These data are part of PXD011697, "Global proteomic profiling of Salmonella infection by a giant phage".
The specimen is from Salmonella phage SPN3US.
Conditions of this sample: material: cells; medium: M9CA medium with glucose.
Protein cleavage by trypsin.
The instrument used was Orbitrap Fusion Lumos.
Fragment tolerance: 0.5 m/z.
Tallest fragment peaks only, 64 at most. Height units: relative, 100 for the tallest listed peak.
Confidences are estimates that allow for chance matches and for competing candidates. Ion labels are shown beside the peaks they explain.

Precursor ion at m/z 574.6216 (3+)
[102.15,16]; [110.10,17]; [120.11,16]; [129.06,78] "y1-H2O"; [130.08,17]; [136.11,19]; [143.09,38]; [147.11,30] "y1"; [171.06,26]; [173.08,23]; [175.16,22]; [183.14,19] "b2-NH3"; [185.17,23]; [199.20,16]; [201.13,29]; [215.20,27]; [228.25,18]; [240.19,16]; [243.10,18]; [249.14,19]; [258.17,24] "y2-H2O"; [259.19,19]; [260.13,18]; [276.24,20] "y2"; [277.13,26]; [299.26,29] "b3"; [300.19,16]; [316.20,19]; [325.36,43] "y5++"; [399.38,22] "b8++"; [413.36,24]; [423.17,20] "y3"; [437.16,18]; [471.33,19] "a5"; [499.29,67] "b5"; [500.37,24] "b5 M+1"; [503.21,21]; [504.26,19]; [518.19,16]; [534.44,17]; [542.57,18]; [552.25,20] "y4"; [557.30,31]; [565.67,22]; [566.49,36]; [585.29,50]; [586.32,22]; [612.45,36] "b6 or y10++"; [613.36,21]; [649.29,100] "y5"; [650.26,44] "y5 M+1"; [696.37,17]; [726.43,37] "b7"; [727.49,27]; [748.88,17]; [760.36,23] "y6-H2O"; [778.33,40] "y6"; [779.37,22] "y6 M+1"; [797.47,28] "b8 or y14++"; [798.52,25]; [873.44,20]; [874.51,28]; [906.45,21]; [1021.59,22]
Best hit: KAVSLINAM[Oxidation]EPEM[Oxidation]EK 0.99
Calculated monoisotopic mass: 1720.8376 Da; Error: +3.1 ppm; Share of listed intensity explained: 44%; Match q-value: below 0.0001; Precursor neutral mass: 1720.843 Da; Stretches of unproven order: K1-V3, S4-L5, I6-N7